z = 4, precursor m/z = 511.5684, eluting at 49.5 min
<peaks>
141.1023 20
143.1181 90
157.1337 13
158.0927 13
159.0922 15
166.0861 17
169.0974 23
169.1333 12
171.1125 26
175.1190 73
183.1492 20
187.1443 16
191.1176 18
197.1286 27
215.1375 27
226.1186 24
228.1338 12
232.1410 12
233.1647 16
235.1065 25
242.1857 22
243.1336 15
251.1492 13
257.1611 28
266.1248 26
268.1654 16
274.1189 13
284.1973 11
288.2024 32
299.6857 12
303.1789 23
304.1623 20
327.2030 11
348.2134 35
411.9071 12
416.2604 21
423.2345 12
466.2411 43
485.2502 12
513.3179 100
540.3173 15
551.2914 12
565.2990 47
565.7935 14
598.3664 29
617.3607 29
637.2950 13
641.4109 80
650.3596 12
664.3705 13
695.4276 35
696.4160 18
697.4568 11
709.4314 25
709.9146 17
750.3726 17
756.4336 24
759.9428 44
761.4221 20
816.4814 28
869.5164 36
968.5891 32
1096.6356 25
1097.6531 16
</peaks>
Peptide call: IKGIITALHQVLDKPQIR, probability 99%
Modified residues: none
Calculated mass: 2042.2364 Da
Intensity explained: 59%
Backbone bonds with an ion: 14 of 17
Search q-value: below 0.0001
Organism: Streptomyces peucetius
Peak annotations:
141.1023	b3-H2O++
143.1181	internal GI-CO
158.0927	y1-NH3
171.1125	internal GI
175.1190	y1
187.1443	internal IT-CO
197.1286	internal IT-H2O
215.1375	internal IT
226.1186	internal PQ
228.1338	internal QV
242.1857	b2
251.1492	internal LH
257.1611	y4++
266.1248	internal HQ
284.1973	internal GII
288.2024	y2
411.9071	y10+++
416.2604	y3
423.2345	internal TALH
513.3179	y4
540.3173	y9-NH3++
617.3607	y10++
641.4109	y5
697.4568	b7
756.4336	y6
759.9428	y13++
816.4814	y14++
869.5164	y7
968.5891	y8
1096.6356	y9

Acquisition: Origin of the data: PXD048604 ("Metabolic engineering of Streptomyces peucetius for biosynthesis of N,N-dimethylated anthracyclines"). The sample was obtained from Streptomyces peucetius subsp. caesius. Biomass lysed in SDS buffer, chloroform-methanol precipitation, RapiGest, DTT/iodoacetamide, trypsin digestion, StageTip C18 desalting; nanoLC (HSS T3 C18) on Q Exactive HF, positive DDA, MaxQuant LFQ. Peptides were produced with trypsin as the protease. Spectra were acquired by HCD fragmentation; the instrument was Q Exactive HF.